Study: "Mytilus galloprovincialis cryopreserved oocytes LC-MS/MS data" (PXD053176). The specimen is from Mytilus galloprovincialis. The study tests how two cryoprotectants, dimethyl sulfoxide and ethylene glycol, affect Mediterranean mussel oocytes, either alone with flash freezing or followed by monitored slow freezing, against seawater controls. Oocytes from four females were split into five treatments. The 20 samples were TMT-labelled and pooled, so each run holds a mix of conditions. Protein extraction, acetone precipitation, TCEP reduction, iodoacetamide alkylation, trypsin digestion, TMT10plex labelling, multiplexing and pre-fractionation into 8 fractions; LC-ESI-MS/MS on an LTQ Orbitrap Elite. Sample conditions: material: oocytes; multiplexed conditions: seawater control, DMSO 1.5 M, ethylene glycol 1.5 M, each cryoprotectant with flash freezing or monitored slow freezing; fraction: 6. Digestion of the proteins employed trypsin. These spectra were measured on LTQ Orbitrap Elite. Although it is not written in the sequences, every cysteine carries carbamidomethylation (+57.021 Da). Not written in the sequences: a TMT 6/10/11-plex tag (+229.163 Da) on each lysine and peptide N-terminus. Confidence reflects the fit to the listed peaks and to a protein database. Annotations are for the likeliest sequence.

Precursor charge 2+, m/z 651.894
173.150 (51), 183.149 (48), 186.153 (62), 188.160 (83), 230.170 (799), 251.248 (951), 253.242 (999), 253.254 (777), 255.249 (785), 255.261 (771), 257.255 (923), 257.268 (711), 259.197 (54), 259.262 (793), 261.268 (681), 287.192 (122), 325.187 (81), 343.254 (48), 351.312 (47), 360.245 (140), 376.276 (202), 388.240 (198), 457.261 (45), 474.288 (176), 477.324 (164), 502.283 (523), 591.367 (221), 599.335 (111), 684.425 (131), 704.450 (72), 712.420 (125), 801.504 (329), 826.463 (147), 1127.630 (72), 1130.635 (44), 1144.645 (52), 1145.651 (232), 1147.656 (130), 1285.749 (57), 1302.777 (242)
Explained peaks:
m/z 376.28: y1
m/z 477.32: y2
m/z 591.37: y3
m/z 704.45: y4
m/z 801.50: y5
m/z 287.19: b1
m/z 388.24: b2
m/z 502.28: b3
m/z 599.34: b4
m/z 712.42: b5
m/z 826.46: b6
m/z 259.20: a1
m/z 360.25: a2
m/z 474.29: a3
m/z 684.43: a5
m/z 1302.78: precursor
m/z 325.19: internal NPL
m/z 230.17: whole tag
Peptide: GTNPLNTK [confident, 99%]
Modified residues: only the fixed ones; Share of listed intensity explained: 31%; Bonds covered: 7 of 7; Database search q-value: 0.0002; Neutral mass: 1301.773 Da